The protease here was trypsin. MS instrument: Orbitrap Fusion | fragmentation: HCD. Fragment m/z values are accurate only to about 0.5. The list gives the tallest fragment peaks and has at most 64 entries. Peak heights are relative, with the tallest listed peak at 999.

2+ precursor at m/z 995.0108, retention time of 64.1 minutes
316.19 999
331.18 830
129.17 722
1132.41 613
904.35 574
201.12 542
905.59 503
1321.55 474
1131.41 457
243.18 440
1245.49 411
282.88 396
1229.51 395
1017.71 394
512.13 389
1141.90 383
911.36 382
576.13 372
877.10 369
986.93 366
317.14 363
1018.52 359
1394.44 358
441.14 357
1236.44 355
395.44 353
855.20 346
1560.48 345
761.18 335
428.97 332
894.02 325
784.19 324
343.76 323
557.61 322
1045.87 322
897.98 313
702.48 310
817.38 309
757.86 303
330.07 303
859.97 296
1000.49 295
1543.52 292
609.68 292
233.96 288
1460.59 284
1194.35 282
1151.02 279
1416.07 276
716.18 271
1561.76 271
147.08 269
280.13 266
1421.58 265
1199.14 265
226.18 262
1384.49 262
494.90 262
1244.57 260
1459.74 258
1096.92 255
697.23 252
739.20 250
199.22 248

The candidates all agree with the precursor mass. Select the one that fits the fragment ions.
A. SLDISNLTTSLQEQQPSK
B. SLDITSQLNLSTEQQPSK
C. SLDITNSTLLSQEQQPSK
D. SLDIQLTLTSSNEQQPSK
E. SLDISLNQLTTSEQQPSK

Candidate B. For the b and y ions, the match counts are 8 for A, 14 for B, 9 for C, 10 for D and 9 for E.

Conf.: firm
Labelled peaks: y1-H2O (129.17) | y1 (147.08) | b2 (201.12) | y2 (233.96) | b3 (316.19) | y3 (331.18) | y6 (716.18) | y7 (817.38) | y8 (904.35) | y9-NH3 (1000.49) | y9 (1017.71) | y10 (1131.41) | y11 (1244.57) | b13-H2O (1384.49) | y13 (1459.74) | y13 iso1 (1460.59) | y14 (1560.48)